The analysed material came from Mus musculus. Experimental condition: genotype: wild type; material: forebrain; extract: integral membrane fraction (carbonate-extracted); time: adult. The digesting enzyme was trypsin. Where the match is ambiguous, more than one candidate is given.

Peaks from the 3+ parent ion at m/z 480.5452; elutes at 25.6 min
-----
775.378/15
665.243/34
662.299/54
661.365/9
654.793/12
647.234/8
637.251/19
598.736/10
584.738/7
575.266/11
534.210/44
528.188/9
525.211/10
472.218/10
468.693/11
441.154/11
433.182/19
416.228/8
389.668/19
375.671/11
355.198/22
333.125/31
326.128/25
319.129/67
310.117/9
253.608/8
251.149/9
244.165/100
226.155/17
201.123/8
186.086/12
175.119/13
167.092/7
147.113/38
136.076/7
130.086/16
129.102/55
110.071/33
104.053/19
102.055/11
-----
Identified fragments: 102.055 (E immonium), 104.053 (M immonium), 110.071 (H immonium), 129.102 (y1-H2O), 130.086 (y1-NH3), 147.113 (y1), 201.123 (int(LS)), 226.155 (y2-H2O), 244.165 (y2), 251.149 (int(HL)), 326.128 (b2), 333.125 (b5²⁺), 355.198 (y3-H2O), 389.668 (b6²⁺), 433.182 (b7²⁺), 441.154 (b3), 525.211 (b9-H2O²⁺), 528.188 (b4), 534.210 (b9²⁺), 575.266 (y5), 598.736 (b10²⁺), 637.251 (a5), 647.234 (b5-H2O), 654.793 (y11²⁺), 662.299 (y6), 665.243 (b5), 775.378 (y7)
Proposed peptides:
#1 MH[+57.0215]DSHLSSDEPK (prob. 0.60)
#2 [+57.0215]-MHDSHLSSDEPK (prob. 0.10)
Neutral mass: 1438.614 Da